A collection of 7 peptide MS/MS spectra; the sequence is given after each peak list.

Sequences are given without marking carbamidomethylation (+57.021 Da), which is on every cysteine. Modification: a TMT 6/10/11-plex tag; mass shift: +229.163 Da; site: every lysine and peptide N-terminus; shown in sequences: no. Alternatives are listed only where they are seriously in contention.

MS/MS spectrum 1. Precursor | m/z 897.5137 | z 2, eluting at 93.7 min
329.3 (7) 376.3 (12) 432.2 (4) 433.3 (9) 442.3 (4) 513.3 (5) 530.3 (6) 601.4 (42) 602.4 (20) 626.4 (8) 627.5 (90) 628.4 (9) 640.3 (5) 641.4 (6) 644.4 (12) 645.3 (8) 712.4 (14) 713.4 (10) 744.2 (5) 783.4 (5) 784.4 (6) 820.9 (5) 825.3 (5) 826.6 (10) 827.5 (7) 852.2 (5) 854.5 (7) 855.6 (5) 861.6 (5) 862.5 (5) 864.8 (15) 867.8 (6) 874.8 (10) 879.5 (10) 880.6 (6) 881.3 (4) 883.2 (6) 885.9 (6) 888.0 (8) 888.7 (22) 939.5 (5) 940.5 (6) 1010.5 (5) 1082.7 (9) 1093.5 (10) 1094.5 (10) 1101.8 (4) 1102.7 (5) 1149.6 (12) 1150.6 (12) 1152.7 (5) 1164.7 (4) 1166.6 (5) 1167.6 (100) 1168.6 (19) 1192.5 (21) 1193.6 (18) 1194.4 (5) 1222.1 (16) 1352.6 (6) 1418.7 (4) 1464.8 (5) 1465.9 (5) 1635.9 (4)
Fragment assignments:
329.3,b1
376.3,y1
433.3,y2
513.3,y3-NH3
530.3,y3
627.5,y4
628.4,y4 13C
826.6,b6
888.7,parent-H2O++
939.5,b7
1149.6,b9-H2O
1150.6,b9-NH3
1167.6,b9
1168.6,b9 13C
1192.5,y9
1193.6,y9 13C
1418.7,b12
1465.9,y12
Match: VGSEHSLLDPPGK - 0.99
Mods: only the fixed ones

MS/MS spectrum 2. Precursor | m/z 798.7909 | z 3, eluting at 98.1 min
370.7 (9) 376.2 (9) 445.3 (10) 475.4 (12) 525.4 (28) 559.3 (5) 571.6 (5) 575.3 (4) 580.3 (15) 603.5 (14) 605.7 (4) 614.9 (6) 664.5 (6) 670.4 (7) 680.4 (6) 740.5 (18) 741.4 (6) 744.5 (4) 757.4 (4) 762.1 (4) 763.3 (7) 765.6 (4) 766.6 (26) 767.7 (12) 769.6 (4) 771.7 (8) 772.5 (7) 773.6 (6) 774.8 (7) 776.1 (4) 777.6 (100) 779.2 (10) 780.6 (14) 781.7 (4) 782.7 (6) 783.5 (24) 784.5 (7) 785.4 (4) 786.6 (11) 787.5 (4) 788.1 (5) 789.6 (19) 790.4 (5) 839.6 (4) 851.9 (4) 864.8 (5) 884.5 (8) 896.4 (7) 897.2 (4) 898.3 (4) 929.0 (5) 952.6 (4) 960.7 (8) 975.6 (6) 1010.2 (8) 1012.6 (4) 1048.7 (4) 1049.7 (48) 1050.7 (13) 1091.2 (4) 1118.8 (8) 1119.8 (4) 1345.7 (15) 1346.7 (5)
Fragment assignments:
370.7,y4++
376.2,y1
445.3,b2
475.4,y2
525.4,y7++ or b3-NH3
580.3,b8++
603.5,y3
614.9,b9-H2O++
670.4,b4
740.5,y4
741.4,y4 13C
765.6,b5-H2O
783.5,b5
784.5,b5 13C
839.6,y5
884.5,b6
952.6,y6
960.7,b15++
975.6,y15++
1010.2,b16++
1012.6,b7
1049.7,y7
1050.7,y7 13C
1345.7,b10
1346.7,b10 13C
Match: SQPQLTQM(+15.99)SVPLVHQVK - 0.99
Mods: oxidation on M8

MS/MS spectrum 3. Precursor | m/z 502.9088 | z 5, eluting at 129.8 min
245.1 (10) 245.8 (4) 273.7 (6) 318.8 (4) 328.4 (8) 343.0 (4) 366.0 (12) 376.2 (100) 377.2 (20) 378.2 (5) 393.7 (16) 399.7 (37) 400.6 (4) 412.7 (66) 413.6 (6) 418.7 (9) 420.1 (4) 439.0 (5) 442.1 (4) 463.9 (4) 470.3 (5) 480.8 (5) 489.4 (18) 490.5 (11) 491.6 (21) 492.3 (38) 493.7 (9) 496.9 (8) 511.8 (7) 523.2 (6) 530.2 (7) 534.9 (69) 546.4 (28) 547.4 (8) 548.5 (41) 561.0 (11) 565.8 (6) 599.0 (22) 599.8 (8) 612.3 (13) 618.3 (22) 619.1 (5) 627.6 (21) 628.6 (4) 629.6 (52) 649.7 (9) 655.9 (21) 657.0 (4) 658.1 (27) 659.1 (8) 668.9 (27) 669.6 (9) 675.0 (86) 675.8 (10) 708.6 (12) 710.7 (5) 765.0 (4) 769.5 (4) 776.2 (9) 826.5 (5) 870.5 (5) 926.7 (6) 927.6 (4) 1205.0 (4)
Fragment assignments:
245.1,y2++
273.7,y3++
376.2,y1
377.2,y1 13C
480.8,y7++
489.4,y2
546.4,y3
547.4,y3 13C
548.5,b6++
599.0,b7++
627.6,b8++
629.6,y10++
658.1,y11++
708.6,y12++
765.0,y13++
776.2,b11++
926.7,b14++
Match: LKGPQITGPSLEGDLGLK - 0.99
Mods: only the fixed ones

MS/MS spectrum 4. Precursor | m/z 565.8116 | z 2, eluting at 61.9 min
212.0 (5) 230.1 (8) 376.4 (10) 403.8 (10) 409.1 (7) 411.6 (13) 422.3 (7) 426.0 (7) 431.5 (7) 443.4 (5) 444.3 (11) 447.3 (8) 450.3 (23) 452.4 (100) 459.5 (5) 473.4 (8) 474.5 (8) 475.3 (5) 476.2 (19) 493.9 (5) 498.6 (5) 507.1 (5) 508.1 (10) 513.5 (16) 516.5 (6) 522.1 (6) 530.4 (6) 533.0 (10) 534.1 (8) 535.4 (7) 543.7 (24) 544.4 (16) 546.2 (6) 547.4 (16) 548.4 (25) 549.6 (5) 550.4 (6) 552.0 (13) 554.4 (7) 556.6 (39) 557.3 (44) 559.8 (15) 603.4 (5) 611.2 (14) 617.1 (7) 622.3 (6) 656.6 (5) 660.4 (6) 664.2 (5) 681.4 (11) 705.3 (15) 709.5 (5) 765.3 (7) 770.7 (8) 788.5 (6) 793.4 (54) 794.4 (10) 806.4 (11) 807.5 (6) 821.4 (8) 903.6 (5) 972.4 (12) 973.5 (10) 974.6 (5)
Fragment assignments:
422.3,a2
450.3,b2
547.4,b3
557.3,parent-H2O++
681.4,y7
705.3,b5
Match: GYPGTPGPR - 0.95
Mods: only the fixed ones

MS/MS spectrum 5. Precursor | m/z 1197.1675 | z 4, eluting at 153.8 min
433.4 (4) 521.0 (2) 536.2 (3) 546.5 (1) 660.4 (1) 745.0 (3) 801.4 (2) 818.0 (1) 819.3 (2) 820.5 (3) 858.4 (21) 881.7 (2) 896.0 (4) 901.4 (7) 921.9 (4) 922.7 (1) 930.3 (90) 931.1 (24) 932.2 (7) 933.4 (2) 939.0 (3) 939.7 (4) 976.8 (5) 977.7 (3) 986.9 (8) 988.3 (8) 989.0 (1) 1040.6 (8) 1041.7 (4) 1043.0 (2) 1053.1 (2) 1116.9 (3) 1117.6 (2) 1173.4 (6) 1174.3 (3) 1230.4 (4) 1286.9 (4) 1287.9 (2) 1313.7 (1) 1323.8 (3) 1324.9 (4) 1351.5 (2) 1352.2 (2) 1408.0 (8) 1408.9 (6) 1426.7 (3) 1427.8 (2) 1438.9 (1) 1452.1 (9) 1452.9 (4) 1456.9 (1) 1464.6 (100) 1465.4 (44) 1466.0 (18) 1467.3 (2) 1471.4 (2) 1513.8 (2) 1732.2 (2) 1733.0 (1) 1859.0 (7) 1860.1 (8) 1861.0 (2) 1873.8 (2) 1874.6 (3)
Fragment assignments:
433.4,y2
858.4,a6
930.3,y16++
988.3,b15++
1040.6,y8
1041.7,y8 13C
1116.9,b17++
1173.4,b18++
1230.4,b19++
1286.9,b20++
1323.8,y11
1351.5,b21++
1408.0,b22++
1464.6,b23++
1859.0,y16
1860.1,y16 13C
1873.8,b31++
Match: VNLSQDLEHQLQNIIQELNLEILPPPEDPSVPVALNIGK - 0.90
Mods: only the fixed ones

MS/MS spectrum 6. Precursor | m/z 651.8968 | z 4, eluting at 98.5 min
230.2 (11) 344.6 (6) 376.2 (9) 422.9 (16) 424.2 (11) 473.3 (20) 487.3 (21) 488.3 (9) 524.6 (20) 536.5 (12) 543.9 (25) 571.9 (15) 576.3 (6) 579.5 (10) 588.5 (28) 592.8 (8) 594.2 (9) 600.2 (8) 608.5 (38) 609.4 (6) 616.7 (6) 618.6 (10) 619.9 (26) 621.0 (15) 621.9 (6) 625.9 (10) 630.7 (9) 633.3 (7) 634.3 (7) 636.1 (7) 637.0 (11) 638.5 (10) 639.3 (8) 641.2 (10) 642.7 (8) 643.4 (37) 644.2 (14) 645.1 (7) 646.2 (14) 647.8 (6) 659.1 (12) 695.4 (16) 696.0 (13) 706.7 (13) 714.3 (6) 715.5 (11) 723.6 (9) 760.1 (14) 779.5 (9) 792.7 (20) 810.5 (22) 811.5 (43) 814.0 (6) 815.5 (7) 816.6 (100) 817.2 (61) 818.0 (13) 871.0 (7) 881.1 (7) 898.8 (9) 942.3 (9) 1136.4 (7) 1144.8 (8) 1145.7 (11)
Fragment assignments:
376.2,y1
422.9,b3++
487.3,b4++
524.6,y5++
543.9,b5++
588.5,y6++
608.5,b6++
636.1,y7-H2O++
659.1,b7++
695.4,y8++
715.5,b2 or b8++
760.1,y9++
779.5,b9++
814.0,b10-H2O++
816.6,a3 or y10++
881.1,y11++
Match: KQEELETLQSINKK - 0.99
Mods: only the fixed ones

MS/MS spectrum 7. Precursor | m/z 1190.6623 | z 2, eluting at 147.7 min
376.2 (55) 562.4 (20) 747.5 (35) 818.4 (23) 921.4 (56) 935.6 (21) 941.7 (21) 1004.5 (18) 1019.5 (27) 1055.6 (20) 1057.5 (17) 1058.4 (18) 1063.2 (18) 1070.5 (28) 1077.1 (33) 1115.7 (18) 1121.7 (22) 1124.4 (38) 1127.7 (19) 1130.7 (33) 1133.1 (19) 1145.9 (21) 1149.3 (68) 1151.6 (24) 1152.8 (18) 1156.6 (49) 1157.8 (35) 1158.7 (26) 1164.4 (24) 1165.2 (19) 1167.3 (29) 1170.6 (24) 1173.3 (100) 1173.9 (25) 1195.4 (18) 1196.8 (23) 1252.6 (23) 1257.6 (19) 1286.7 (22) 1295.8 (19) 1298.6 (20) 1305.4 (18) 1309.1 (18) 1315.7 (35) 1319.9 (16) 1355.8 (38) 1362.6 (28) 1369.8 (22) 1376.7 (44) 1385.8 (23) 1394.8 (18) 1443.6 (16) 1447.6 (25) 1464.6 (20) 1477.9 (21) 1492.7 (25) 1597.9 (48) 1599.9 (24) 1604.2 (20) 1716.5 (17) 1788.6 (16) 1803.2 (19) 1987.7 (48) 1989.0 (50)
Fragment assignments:
376.2,y1
818.4,y5-H2O
1004.5,y7
1130.7,b8
1151.6,y8
1152.8,y8 13C
1376.7,b10
1492.7,y11
Match: TFLALINQVFPAEEDSK - 0.90
Mods: only the fixed ones

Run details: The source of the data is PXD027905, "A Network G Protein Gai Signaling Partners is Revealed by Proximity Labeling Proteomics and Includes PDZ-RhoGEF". The sample analysed here came from Homo sapiens. The digest was prepared with trypsin. MS2 spectra: CID, acquired on Orbitrap Fusion. Fragment tolerance: 0.5 m/z.